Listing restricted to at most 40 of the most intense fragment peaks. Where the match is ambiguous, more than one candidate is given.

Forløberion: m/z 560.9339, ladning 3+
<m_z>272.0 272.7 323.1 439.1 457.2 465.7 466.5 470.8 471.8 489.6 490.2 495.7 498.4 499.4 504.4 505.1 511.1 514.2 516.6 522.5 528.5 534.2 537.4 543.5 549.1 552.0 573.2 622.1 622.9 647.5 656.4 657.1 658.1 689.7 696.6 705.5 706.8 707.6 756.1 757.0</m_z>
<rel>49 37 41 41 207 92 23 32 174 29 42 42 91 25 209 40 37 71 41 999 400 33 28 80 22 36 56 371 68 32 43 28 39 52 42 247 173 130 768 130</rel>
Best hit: AVTS[Phospho]PPRVKS[Phospho]PEPR - 85%
Molecular formula: C66H115N21O26P2
Mass error: +0.1 ppm
Intensity explained: 48%
Bond coverage: 2 of 13
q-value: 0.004
Protein: Titin (Ttn, A2ASS6)
Residues: 34448-34461
Observed mass: 1679.780 Da
Order not fixed by the main ion series: A1-V2, T3-S4, P5-R14
Peak assignments: {"756.1": "y12(2+)", "528.5": "parent-98(3+)", "622.1": "y10(2+)", "705.5": "y11(2+) or b12(2+)", "504.4": "y12(3+)", "471.8": "y12-98(3+)", "706.8": "y12-98(2+)", "498.4": "y4 or y12-18(3+)", "439.1": "b4"}

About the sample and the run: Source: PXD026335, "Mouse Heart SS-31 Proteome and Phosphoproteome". Material from Mus musculus was analysed. Sample details: material: heart; extract: phosphopeptide enrichment (Fe-IMAC); method: LTQ Orbitrap Velos, CID ion trap MS/MS. The proteins were cleaved with trypsin. These are CID spectra. Fragments were measured at unit resolution, so match them within 0.5 m/z.